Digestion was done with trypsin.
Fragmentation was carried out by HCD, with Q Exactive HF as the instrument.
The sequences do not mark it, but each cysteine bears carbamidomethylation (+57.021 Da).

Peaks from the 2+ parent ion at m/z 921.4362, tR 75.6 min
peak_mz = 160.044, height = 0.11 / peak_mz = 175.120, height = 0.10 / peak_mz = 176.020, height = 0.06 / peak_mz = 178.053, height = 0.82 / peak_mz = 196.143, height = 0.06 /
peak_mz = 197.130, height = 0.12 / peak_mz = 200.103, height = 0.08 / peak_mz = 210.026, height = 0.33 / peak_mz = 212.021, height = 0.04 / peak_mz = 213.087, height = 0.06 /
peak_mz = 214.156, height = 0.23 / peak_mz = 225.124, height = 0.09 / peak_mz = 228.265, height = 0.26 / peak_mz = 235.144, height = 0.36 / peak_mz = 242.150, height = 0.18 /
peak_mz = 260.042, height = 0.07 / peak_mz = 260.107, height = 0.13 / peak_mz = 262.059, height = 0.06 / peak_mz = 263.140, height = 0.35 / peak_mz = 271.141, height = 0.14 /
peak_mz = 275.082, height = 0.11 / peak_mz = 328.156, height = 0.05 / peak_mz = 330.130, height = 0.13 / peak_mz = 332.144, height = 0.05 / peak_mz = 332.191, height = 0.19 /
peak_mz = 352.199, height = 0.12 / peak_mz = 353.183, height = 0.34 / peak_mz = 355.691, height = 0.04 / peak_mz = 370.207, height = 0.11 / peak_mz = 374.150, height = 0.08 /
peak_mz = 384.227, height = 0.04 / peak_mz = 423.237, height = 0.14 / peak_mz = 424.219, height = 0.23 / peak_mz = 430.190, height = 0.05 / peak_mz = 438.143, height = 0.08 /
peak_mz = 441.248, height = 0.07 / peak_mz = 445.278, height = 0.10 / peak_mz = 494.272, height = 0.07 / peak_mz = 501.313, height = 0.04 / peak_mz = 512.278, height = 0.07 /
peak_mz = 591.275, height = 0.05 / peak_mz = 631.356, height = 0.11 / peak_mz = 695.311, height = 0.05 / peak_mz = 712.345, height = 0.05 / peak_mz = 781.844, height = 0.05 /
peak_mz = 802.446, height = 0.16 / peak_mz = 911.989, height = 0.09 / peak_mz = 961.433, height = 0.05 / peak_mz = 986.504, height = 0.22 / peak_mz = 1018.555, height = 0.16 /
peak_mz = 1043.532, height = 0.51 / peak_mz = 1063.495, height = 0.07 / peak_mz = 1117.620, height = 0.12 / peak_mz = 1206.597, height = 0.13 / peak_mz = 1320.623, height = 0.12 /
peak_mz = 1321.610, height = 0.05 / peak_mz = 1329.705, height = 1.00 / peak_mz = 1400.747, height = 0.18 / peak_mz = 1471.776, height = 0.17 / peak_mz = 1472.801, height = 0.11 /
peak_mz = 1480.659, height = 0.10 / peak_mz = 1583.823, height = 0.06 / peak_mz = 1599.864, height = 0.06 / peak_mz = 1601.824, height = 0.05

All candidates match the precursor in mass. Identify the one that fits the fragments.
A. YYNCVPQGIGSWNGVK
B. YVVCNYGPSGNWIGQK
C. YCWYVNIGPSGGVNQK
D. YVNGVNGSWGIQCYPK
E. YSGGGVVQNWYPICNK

Answer B: YVVCNYGPSGNWIGQK.

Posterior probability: 99%
Identified fragments: 1043.532 is y10, 235.144 is a2, 263.140 is b2, 986.504 is y9, 332.191 is y3, 1206.597 is y11, 1320.623 is y12, 631.356 is y5, 445.278 is y4, 1480.659 is y13, 374.150 is internal-VCN, 438.143 is internal-CNY, 781.844 is y14-NH3 2+